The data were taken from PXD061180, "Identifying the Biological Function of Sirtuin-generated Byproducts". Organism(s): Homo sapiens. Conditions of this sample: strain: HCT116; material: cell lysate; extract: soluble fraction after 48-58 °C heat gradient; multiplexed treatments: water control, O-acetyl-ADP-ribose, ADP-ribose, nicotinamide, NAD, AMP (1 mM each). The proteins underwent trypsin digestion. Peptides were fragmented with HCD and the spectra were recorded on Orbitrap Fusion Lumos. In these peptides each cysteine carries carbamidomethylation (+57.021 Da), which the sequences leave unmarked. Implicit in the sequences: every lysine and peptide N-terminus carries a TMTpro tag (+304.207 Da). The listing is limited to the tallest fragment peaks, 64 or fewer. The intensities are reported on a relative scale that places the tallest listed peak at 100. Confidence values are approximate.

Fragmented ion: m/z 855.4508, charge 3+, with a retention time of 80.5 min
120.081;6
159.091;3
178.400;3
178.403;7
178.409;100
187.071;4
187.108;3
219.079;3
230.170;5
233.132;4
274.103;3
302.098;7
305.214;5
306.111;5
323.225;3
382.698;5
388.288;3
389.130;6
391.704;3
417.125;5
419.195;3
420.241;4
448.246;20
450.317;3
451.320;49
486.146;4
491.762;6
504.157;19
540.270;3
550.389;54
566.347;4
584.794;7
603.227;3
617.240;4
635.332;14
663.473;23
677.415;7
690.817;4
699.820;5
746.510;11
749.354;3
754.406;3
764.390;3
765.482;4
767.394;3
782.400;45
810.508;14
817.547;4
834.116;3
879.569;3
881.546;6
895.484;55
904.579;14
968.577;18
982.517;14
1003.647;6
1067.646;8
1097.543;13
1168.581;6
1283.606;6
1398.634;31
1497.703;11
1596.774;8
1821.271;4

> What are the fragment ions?
y1+ (451.320), y2+ (550.389), y3+ (663.473), y4+ (810.508), y5+ (881.546), y6+ (968.577), y7+ (1067.646), b1+ (420.241), b4+ (635.332), b5+ (782.400), b6+ (895.484), b7+ (982.517), b8+ (1097.543), b9+ (1168.581), b10+ (1283.606), b11+ (1398.634), b12+ (1497.703), b13+ (1596.774), y4-CH4SO+ (746.510), y5-CH4SO+ (817.547), y6-CH4SO+ (904.579), y7-CH4SO+ (1003.647), b5-H2O+ (764.390), a5+ (754.406), p-CH4SO+++ (834.116), internal DA (187.071), internal VS (187.108), internal AM[+15.9949] (219.079), internal SDA (274.103), internal DAD (302.098), internal SAM[+15.9949] (306.111), internal SDAD (389.130), internal DADD (417.125), internal SAM[+15.9949]I (419.195), imm(F) (120.081), whole tag (305.214)

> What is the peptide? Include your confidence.
DGGTFISDADDVVSAM[+15.9949]IVK
Match confidence: 99%

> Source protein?
Protein IWS1 homolog (IWS1, Q96ST2), residues 548 to 566.